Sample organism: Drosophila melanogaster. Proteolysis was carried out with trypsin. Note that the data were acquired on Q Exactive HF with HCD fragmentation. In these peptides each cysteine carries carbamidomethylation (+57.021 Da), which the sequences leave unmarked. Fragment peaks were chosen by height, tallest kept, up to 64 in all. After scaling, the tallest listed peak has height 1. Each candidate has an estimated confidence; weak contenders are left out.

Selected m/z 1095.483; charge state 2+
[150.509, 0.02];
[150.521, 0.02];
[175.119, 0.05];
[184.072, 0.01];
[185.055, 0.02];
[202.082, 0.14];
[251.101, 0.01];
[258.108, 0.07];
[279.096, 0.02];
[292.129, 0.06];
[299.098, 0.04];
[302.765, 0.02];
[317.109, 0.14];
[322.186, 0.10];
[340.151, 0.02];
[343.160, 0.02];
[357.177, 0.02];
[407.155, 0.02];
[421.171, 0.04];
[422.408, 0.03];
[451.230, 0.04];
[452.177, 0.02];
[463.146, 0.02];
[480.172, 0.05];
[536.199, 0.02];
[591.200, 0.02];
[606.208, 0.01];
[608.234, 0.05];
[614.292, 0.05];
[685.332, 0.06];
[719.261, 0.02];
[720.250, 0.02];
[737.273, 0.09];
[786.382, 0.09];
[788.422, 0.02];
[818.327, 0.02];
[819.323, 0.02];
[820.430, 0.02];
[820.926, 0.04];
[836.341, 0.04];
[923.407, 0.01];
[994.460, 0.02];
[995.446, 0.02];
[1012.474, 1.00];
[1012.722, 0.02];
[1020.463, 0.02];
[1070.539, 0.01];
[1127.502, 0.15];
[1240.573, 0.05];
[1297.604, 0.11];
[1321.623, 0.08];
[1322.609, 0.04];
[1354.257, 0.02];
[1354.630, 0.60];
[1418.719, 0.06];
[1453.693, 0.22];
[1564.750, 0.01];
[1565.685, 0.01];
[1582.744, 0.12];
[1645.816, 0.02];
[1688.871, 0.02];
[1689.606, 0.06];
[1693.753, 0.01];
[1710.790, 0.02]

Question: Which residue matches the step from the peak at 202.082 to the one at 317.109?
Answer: Subtraction gives 115.027, which matches the residue mass of aspartate (D) (115.027).

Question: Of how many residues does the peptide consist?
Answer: 19 residues in total.

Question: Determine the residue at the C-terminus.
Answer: Residue: arginine (R).

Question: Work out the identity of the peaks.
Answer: {"175.12": "y1 +R", "322.19": "y2 +F", "451.23": "y3 +E", "614.29": "y4 +Y", "685.33": "y5 +A", "786.38": "y6 +T", "1012.47": "y8 +PE", "1127.50": "y9 +D", "1240.57": "y10 +L", "1297.60": "y11 +G", "1354.63": "y12 +G", "1453.69": "y13 +V", "1582.74": "y14 +E", "1710.79": "y15 +Q", "202.08": "b2 +NS", "317.11": "b3 +D", "480.17": "b4 +Y", "608.23": "b5 +Q", "737.27": "b6 +E", "836.34": "b7 +V", "994.46": "y8-H2O", "995.45": "y8-NH3", "1693.75": "y15-NH3", "184.07": "b2-H2O", "185.06": "b2-NH3", "299.10": "b3-H2O", "463.15": "b4-NH3", "591.20": "b5-NH3", "719.26": "b6-H2O", "720.25": "b6-NH3", "818.33": "b7-H2O", "819.32": "b7-NH3", "452.18": "a4", "251.10": "internal DY-CO", "258.11": "internal QE", "279.10": "internal DY", "292.13": "internal YQ", "343.16": "internal EVGG", "357.18": "internal QEV", "407.16": "internal DYQ", "421.17": "internal YQE", "536.20": "internal DYQE"}

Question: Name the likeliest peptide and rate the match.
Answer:
1. NSDYQEVGGLDPETAYEFR 99%

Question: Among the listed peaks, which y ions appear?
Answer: y1, y2, y3, y4, y5, y6, y8, y9, y10, y11, y12, y13, y14 and y15.